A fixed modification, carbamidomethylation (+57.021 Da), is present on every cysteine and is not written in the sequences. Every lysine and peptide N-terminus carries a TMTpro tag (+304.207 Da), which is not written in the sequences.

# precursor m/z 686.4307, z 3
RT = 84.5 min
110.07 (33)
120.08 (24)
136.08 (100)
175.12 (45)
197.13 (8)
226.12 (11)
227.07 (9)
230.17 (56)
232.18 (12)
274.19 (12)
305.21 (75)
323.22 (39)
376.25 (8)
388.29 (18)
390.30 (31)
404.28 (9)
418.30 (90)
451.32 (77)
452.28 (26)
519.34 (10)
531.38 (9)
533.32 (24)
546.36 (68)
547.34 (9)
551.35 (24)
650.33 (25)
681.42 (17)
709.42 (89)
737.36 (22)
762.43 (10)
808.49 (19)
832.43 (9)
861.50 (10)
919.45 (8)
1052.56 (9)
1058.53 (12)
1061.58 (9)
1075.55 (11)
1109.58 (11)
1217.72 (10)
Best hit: LDQTVAELKK, probability 99%
Monoisotopic mass: 2056.2714 Da | Mass error: -0.5 ppm | Intensity explained: 30% | Cleavages seen: 6 of 9 | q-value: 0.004 | Protein: Tubulin-specific chaperone cofactor E-like protein (Tbcel, Q8C5W3) | Residues: 361-370 | Protein's organism: Mus musculus
Ions assigned:
b1: 418.30
y1: 451.32
cleaved tag: 305.21
a1: 390.30
b2: 533.32
b5: 861.50
b4: 762.43
b7: 1061.58

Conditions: The sample was obtained from Mus musculus. Protease for the digest: trypsin. Recorded on Orbitrap Fusion Lumos.